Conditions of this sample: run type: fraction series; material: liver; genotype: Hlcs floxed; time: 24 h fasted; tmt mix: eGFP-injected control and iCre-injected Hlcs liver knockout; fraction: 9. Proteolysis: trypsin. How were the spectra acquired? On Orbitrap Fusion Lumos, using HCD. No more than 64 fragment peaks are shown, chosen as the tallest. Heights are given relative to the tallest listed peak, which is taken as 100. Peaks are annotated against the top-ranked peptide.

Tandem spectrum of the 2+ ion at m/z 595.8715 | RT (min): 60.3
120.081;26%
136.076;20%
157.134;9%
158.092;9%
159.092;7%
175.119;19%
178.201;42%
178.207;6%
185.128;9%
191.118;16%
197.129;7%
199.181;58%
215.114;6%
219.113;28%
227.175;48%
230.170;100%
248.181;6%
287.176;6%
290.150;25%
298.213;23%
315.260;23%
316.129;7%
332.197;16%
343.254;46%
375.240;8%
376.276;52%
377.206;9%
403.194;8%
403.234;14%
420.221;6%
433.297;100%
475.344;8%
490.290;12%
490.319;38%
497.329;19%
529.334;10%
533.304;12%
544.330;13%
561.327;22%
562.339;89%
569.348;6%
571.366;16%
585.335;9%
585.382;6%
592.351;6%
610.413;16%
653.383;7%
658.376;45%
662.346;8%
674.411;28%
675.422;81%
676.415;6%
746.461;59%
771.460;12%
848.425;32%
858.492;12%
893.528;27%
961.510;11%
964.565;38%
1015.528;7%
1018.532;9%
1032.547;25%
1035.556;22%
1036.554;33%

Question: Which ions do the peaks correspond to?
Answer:
ion	m/z
whole tag	230.170
y2	433.297
y3	562.339
y4	675.422
y5	746.461
a2	199.181
y1	376.276
b2	227.175
y7	964.565
int. AF	219.113
y6	893.528
immonium F	120.081
int. AFA	290.150
b3	298.213
int. AF-CO	191.118
int. IAF	332.197
int. IAFA	403.234
y3-H2O	544.330
int. IA-CO	157.134
int. IA	185.128

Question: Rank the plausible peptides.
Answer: IIAFALEGK[TMT6plex] - 0.99

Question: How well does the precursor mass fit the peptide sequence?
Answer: By calculation the m/z is 595.8710, which means an error of +0.9 ppm.

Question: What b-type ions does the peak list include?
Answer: b2 and b3.

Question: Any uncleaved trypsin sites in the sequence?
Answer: No.

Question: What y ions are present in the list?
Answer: y1, y2, y3, y4, y5, y6 and y7.